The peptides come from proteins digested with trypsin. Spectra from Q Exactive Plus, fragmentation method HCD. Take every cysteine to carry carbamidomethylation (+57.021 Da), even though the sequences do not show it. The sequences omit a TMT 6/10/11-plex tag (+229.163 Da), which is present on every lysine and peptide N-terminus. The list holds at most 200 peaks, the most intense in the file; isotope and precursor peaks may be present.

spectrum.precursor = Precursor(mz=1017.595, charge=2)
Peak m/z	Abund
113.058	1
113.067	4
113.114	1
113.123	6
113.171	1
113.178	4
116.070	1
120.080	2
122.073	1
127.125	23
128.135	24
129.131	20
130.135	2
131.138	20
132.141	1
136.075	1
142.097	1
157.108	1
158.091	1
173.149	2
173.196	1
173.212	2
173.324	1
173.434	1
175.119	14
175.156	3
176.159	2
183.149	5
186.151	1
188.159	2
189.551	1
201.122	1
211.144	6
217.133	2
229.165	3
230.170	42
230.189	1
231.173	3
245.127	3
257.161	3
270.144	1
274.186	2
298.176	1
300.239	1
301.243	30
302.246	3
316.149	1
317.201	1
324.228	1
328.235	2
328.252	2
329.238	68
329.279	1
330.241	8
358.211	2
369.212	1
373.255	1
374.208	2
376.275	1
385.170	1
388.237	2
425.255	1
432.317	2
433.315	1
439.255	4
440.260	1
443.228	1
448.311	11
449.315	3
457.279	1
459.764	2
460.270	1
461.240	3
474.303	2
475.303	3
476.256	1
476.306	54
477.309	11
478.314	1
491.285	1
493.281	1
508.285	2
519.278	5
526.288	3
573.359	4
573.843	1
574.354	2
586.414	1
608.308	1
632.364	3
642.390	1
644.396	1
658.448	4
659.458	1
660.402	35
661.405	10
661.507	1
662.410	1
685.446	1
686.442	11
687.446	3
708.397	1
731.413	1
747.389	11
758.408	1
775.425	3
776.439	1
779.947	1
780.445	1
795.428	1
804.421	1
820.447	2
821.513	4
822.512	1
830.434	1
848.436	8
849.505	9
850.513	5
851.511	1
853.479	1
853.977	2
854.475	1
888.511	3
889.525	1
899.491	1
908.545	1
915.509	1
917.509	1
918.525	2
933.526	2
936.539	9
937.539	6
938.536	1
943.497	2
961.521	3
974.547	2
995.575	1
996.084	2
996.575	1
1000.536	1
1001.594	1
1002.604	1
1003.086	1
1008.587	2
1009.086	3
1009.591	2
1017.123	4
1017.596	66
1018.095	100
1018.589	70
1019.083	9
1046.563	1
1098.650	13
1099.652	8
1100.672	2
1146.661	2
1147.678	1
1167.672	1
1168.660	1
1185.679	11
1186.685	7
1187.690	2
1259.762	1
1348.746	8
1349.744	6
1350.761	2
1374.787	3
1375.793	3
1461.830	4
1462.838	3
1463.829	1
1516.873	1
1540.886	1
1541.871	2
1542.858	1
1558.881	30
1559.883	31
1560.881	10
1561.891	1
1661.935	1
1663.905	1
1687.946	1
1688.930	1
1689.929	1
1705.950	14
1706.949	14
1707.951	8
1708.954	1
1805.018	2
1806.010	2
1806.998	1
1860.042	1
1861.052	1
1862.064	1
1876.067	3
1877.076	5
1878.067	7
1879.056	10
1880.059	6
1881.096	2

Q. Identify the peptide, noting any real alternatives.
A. VFPLYSPILDSVTVVR
Assignment confidence: 99%

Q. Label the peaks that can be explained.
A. 175.12 y1 | 274.19 y2 | 373.26 y3 | 474.30 y4 | 660.40 y6 | 775.43 y7 | 888.51 y8 | 1001.59 y9 | 1098.65 y10 | 1185.68 y11 | 1348.75 y12 | 731.41 y13(2+) | 1558.88 y14 | 779.95 y14(2+) | 1705.95 y15 | 853.48 y15(2+) | 329.24 b1 | 476.31 b2 | 573.36 b3 | 686.44 b4 | 849.51 b5 | 936.54 b6 | 1259.76 b9 | 1374.79 b10 | 1661.94 b13 | 157.11 y1-H2O | 158.09 y1-NH3 | 257.16 y2-NH3 | 457.28 y4-NH3 | 642.39 y6-H2O | 758.41 y7-NH3 | 1167.67 y11-H2O | 1168.66 y11-NH3 | 1687.95 y15-H2O | 918.53 b6-H2O | 301.24 a1 | 448.31 a2 | 658.45 a4 | 821.51 a5 | 908.55 a6 | 1008.59 precursor-H2O(2+) | 1009.09 precursor-NH3(2+) | 1017.60 precursor(2+) | 183.15 internal PL-CO | 201.12 internal VT | 211.14 internal PL | 217.13 internal FP-CO | 245.13 internal FP | 298.18 internal SPI | 316.15 internal LDS | 324.23 internal PIL | 358.21 internal FPL | 374.21 internal PLY | 439.26 internal PILD | 461.24 internal PLYS | 526.29 internal PILDS | 120.08 F immonium | 136.08 Y immonium | 230.17 whole tag | 127.13 reporter | 128.14 reporter | 129.13 reporter | 130.14 reporter | 131.14 reporter | 132.14 reporter M+1 | 231.17 whole tag M+1 | 302.25 a1 M+1 | 330.24 b1 M+1 | 440.26 internal PILD M+1 | 449.32 a2 M+1 | 477.31 b2 M+1 | 478.31 b2 M+2 | 661.41 y6 M+1 | 662.41 y6 M+2 | 687.45 b4 M+1 | 822.51 a5 M+1 | 850.51 b5 M+1 | 851.51 b5 M+2 | 853.98 y15(2+) M+1 | 854.48 y15(2+) M+2 | 937.54 b6 M+1 | 938.54 b6 M+2 | 1009.59 precursor-NH3(2+) M+1 | 1018.10 precursor(2+) M+1 | 1018.59 precursor(2+) M+2 | 1019.08 precursor(2+) M+3 | 1099.65 y10 M+1 | 1186.69 y11 M+1 | 1187.69 y11 M+2 | 1349.74 y12 M+1 | 1375.79 b10 M+1 | 1559.88 y14 M+1 | 1560.88 y14 M+2 | 1561.89 y14 M+3 | 1706.95 y15 M+1 | 1707.95 y15 M+2 | 1708.95 y15 M+3